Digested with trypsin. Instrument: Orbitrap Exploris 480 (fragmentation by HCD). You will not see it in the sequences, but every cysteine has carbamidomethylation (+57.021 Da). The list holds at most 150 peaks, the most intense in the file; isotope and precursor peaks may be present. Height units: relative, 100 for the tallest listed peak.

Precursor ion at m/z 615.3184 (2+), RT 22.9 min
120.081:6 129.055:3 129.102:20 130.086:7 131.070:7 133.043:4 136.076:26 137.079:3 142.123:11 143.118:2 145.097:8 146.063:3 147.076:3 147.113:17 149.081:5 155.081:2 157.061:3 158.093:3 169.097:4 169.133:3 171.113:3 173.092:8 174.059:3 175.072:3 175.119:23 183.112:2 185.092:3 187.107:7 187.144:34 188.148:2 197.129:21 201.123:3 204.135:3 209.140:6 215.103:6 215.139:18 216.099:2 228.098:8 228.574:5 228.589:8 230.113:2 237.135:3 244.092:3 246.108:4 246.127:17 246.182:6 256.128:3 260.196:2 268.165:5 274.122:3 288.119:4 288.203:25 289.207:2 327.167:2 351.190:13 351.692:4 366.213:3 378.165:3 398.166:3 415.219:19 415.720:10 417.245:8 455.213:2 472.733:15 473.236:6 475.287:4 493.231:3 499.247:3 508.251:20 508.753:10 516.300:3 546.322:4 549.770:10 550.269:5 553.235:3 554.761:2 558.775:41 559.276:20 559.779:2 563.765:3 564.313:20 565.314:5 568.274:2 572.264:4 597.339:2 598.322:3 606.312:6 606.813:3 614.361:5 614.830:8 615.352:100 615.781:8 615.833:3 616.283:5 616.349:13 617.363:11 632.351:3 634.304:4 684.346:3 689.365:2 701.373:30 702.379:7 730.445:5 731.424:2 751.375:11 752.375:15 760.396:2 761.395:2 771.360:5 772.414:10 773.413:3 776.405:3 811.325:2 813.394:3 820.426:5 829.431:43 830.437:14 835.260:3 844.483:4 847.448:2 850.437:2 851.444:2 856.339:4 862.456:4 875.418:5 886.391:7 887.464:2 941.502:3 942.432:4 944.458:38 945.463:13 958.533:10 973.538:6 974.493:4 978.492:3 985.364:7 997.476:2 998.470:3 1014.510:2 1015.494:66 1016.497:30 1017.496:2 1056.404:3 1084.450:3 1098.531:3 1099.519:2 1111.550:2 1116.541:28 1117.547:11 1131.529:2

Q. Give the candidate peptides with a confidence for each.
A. ITADGAHFELR
Reliability: very strong

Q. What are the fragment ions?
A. 175.119 y1, 288.203 y2, 417.245 y3, 564.313 y4, 701.373 y5, 351.190 y5++, 772.414 y6, 829.431 y7, 415.219 y7++, 944.458 y8, 472.733 y8++, 1015.494 y9, 508.251 y9++, 1116.541 y10, 558.775 y10++, 215.139 b2, 813.394 b8, 942.432 b9, 158.093 y1-NH3, 684.346 y5-NH3, 997.476 y9-H2O, 998.470 y9-NH3, 499.247 y9-H2O++, 1098.531 y10-H2O, 1099.519 y10-NH3, 549.770 y10-H2O++, 197.129 b2-H2O, 268.165 b3-H2O, 187.144 a2, 606.312 prec-H2O++, 145.097 int(TA-CO), 155.081 int(TA-H2O), 173.092 int(TA), 244.092 int(ADG), 288.119 int(TAD), 120.081 immonium F, 188.148 a2 13C, 289.207 y2 13C, 351.692 y5++ 13C, 415.720 y7++ 13C, 473.236 y8++ 13C, 508.753 y9++ 13C, 550.269 y10-H2O++ 13C, 559.276 y10++ 13C, 559.779 y10++ 13C2, 565.314 y4 13C, 606.813 prec-H2O++ 13C, 702.379 y5 13C, 773.413 y6 13C, 830.437 y7 13C, 945.463 y8 13C, 1016.497 y9 13C, 1017.496 y9 13C2, 1117.547 y10 13C